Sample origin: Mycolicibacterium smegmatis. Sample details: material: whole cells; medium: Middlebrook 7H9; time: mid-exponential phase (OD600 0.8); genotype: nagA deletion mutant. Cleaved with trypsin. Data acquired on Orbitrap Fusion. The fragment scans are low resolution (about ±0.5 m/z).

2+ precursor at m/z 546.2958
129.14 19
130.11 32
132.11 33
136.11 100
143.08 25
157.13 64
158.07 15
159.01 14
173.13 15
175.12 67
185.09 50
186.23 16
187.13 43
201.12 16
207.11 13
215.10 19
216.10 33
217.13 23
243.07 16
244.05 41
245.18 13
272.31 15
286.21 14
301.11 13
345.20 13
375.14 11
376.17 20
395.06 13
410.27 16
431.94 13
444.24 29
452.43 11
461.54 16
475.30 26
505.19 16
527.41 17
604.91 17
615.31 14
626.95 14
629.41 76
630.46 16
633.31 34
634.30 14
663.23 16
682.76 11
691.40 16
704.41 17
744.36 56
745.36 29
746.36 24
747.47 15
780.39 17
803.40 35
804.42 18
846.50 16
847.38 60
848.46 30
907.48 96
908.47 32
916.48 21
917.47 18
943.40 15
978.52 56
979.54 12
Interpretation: IAYDGQGLVR
Certainty: firm
Mods: none; Elemental formula: C48H78N14O15; Calculated monoisotopic mass: 1090.5771 Da; Matched intensity: 40%; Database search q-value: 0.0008; Order not fixed by the main ion series: G5-Q6, G7-V9
Interpreted peaks:
- 136.11: Imm-Y
- 157.13: a_2 or y_1-H2O
- 175.12: y_1
- 185.09: b_2
- 444.24: y_4
- 629.41: y_6
- 630.46: y_6 iso1
- 744.36: y_7
- 745.36: y_7 iso1
- 907.48: y_8
- 908.47: y_8 iso1
- 978.52: y_9
- 979.54: y_9 iso1